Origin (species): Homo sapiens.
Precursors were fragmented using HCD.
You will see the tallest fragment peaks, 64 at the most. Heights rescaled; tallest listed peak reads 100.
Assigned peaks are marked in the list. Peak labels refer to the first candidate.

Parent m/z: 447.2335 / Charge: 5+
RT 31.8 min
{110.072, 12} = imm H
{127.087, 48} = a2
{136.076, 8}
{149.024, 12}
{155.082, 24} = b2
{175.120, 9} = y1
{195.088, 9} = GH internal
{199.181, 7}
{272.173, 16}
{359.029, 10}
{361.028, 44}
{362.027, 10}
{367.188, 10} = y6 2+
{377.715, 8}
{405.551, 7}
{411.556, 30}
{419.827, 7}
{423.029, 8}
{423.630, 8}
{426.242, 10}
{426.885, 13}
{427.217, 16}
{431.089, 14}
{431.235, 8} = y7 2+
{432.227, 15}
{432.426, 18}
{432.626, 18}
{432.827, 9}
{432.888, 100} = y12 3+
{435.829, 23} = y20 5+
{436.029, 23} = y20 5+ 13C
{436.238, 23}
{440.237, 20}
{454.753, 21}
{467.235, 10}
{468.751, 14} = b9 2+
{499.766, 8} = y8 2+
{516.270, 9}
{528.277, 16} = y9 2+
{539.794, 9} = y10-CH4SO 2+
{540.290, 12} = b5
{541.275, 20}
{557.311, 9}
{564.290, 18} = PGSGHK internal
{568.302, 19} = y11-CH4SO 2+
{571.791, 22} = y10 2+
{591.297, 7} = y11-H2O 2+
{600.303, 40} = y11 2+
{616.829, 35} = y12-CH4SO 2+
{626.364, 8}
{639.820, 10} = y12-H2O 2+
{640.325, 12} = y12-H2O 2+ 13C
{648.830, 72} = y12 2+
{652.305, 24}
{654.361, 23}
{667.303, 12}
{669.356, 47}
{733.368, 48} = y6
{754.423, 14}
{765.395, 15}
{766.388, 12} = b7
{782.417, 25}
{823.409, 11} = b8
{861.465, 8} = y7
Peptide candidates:
1. GPQTRPEGIPGSGHKPNSM(ox)LR - 0.99
Theoretical neutral mass: 2231.1229 Da
Stretches of unproven order: Q3-R5, P6-E7, P16-L20